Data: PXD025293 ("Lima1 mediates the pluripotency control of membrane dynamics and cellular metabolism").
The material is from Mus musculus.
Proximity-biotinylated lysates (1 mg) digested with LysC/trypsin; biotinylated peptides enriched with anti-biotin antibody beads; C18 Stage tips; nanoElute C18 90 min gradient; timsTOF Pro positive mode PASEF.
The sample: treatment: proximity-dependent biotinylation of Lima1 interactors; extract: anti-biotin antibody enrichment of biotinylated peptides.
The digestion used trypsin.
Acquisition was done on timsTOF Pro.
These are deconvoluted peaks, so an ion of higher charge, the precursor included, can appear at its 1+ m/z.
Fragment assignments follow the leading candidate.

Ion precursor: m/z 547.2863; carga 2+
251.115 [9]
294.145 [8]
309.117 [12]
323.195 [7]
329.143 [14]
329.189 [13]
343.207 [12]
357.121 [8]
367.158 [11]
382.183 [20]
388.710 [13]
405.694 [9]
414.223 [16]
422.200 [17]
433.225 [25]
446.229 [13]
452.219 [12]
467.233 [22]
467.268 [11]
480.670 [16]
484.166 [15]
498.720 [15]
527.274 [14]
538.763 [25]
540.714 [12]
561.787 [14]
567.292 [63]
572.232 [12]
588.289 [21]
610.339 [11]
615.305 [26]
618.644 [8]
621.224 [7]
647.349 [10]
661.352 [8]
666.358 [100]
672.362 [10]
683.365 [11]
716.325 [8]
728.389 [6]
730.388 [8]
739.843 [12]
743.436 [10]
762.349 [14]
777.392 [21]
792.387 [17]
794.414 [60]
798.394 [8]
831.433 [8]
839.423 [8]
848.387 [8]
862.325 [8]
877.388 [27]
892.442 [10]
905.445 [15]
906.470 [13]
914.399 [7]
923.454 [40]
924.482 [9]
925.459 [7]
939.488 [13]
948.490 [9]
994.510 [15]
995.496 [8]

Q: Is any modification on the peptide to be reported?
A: No, none to report.

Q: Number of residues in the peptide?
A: Peptide length = 9 residues.

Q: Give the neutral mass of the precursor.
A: M = (m/z − 1.00728) × 2 = 1092.558 Da.

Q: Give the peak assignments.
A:
567.29  y4
666.36  y5
794.41  y6
923.45  y7
994.51  y8
527.27  b5
777.39  y6-NH3
388.71  y6-H2O^2+
905.45  y7-H2O
538.76  parent-NH3^2+
329.14  int AEQ

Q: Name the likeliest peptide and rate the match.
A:
1. VAEQVTYQR, probability 99%

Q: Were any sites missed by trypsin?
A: None present.